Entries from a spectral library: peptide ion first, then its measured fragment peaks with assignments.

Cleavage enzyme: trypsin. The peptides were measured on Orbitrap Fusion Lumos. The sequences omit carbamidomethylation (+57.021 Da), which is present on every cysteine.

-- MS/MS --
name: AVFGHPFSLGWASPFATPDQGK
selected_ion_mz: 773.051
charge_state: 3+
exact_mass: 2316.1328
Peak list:
100.3992,3.3
106.9215,3.3
110.0712,7.7 imm. H
115.1150,4.2
120.0803,22.9 imm. F
129.1021,13.1 y(1)-H2O
130.0646,25.8
130.0869,4.6 y(1)-NH3
136.0760,9.3
136.0877,5.3
143.1176,18.5 a(2)
159.0913,63.1 imm. W
171.1122,8.1 b(2)
173.1275,4.7 internal-SL-CO
174.3243,4.5
180.6816,4.4
185.0922,10.0 internal-SP
201.1241,5.9 internal-SL
204.1333,5.0 y(2)
217.1337,27.9 internal-PF-CO
243.2820,5.5
244.1075,6.7 internal-GW
245.1277,16.9 internal-PF
263.1486,6.1
295.1135,5.9
312.0931,5.2
314.1858,6.7
315.1648,18.6 y(3)-NH3
332.1933,20.1 y(3)
341.1449,8.2 internal-PDQ
417.2166,5.8
442.2763,7.0
447.2186,7.7 y(4)
484.2676,16.2 a(5)
512.2589,26.8 b(5)
527.2482,6.5 y(5)-NH3
544.2719,100.0 y(5)
629.2994,6.5
645.3228,38.1 y(6)
709.3618,6.0
716.3580,52.5 y(7)
769.3851,13.1
825.4011,10.6 b(8)-H2O
843.4134,11.6 b(8)
863.4195,33.7 y(8)
938.4948,10.5 b(9)-H2O
943.4786,8.9
956.4975,14.5 b(9)
960.4789,62.5 y(9)
1013.5146,73.3 b(10)
1118.5326,6.6 y(11)
1141.5770,13.4
1171.6068,7.9
1172.5961,6.7
1200.5804,8.3
1271.6401,9.7
1357.6525,15.7 b(13)
How sure: 99%

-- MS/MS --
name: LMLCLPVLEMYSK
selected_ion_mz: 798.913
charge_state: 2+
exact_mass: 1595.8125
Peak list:
104.0524,2.3 imm. M
129.1020,2.6 y(1)-H2O
131.1178,5.3
133.0422,4.7 imm. C(cam)
136.0759,1.3 imm. Y
147.1125,1.8 y(1)
169.1333,37.0 internal-PV-CO
172.1142,1.2
197.1284,7.2 internal-PV
211.1440,1.3 internal-LP
215.1390,1.1 internal-LE-CO
216.1342,2.0 y(2)-H2O
217.1366,48.9 a(2)
234.1449,7.3 y(2)
243.1344,2.9 internal-LE
245.1312,40.4 b(2)
246.1271,13.3 internal-LC-CO
257.0954,3.0
274.1214,30.0 internal-LC
295.1107,1.4 internal-MY
296.1961,12.7
310.2115,9.2 internal-LPV
313.1919,3.5
314.1530,5.6
340.2028,1.2 b(3)-H2O
358.2147,11.4 b(3)
371.1742,1.4 internal-CLP
374.1746,3.9 internal-LEM
375.2426,3.0
387.2057,14.8 internal-LCL
397.2064,8.5 y(3)
405.1620,12.9 internal-MLC
411.2595,2.8
425.2227,1.7
426.2772,2.1
427.2350,10.3
439.2548,19.9 internal-PVLE
442.2511,1.0
455.2660,1.0
470.2430,2.6 internal-CLPV
490.2512,4.0 a(4)
494.2964,3.7
518.2490,6.1 b(4)
528.2477,16.7 y(4)
537.2336,1.1 internal-LEMY
542.2994,1.9
552.3436,1.8
570.2943,14.5 internal-PVLEM
583.3260,2.5
586.3082,2.0
603.3357,1.6
621.3645,1.2
639.2817,1.9 y(5)-H2O
657.2859,10.7 y(5)
683.3782,3.5
705.3615,4.8
712.3638,3.2
733.3553,8.9 y(12)-H2O++
753.4944,1.6
770.3728,16.9 y(6)
820.3828,2.9
824.5310,1.4
843.4052,1.9
869.4467,4.3 y(7)
948.4739,3.8 y(8)-H2O
956.4886,1.2
966.4937,100.0 y(8)
1006.4728,1.4
1052.6449,1.7
1079.5793,22.0 y(9)
1239.6056,16.8 y(10)
1352.6973,5.8 y(11)
1353.6816,5.2
How sure: 99%

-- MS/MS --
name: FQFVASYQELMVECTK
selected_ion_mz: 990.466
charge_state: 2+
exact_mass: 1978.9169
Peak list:
101.0703,5.6 imm. Q
113.9682,1.8
118.5950,2.1
120.0806,65.2 imm. F
124.1802,2.1
129.1016,2.5 y(1)-H2O
133.0714,2.2
136.0750,5.8 imm. Y
147.1126,4.2 y(1)
165.1021,30.6
175.1187,15.4
178.1908,9.9
179.5886,2.8
219.1481,10.5 internal-FV-CO
223.1062,3.6
231.1150,3.0 internal-MV
231.3226,2.6
242.0803,3.7
245.0961,13.0
245.1235,2.8
247.1440,7.0 internal-FV
248.1604,4.8 y(2)
259.1065,14.1 b(2)-NH3
276.1335,100.0 b(2)
281.6759,2.9
288.1335,3.6
292.1304,4.1 internal-YQ
344.1637,40.4
347.1685,3.5
358.1747,5.7
360.1597,3.7 internal-MVE
361.1984,5.0
371.1907,3.4 internal-QEL
375.2051,5.1
379.2541,3.0
389.1500,3.3 internal-VEC
408.1892,21.6 y(3)
421.1699,6.3 internal-YQE
423.2020,33.9 b(3)
429.2104,2.8
443.2292,16.2
462.2507,4.1
490.1975,3.5 internal-VECT
494.2796,3.5
508.2015,6.7 internal-SYQE
512.2515,5.3
519.2219,9.2 y(4)-H2O
520.2116,3.6 y(4)-NH3
530.2587,5.0
532.2506,8.9
537.2314,25.8 y(4)
613.2987,4.3
621.2888,3.8
631.3131,4.6
636.3027,16.6 y(5)
692.3226,3.9
707.4200,12.6
767.3422,16.4 y(6)
768.3307,3.3
823.3481,4.4
880.4224,10.9 y(7)
947.4733,11.0
949.4653,4.4
961.4882,4.2
973.4898,17.5
1009.4697,5.4 y(8)
1120.4996,5.9 y(9)-NH3
1137.5233,4.4 y(9)
1387.6147,14.0 y(11)
1389.6323,4.1
1458.6562,16.1 y(12)
How sure: 99%